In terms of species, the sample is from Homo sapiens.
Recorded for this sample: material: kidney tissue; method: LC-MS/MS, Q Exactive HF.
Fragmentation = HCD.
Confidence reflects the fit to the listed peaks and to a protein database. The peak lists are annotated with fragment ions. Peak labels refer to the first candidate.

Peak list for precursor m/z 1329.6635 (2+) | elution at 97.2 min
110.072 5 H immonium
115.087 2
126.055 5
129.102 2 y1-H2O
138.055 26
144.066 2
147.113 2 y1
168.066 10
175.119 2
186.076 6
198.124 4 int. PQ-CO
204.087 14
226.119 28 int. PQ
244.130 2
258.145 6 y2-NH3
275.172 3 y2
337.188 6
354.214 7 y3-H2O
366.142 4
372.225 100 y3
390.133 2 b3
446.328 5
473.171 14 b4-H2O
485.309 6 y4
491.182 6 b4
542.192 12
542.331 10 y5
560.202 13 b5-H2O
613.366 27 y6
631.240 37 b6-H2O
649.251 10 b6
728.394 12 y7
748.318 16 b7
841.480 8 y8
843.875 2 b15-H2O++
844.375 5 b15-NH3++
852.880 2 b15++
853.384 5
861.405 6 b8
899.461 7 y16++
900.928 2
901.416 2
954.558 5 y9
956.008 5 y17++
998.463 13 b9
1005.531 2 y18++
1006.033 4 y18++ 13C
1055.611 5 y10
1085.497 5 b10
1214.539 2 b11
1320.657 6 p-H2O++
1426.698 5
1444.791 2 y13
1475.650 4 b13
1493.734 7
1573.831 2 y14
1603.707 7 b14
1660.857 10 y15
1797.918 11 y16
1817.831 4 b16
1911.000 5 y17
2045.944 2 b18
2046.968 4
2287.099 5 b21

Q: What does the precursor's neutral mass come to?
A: Using (m/z − 1.00728) × 2, the mass is 2657.312 Da.

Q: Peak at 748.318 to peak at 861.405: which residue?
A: gap=113.087; residue=leucine or isoleucine (L/I); residue mass=113.084

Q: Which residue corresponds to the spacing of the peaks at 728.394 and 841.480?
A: Measured gap 113.086 versus residue mass 113.084: a match to leucine or isoleucine (L/I).

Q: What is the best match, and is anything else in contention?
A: (ac)-MDTTSAVIHSENFQTLLDAGLPQK
Confidence: almost certain

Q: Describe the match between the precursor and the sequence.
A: The calculated m/z is 1329.6576, so the error is +4.4 ppm.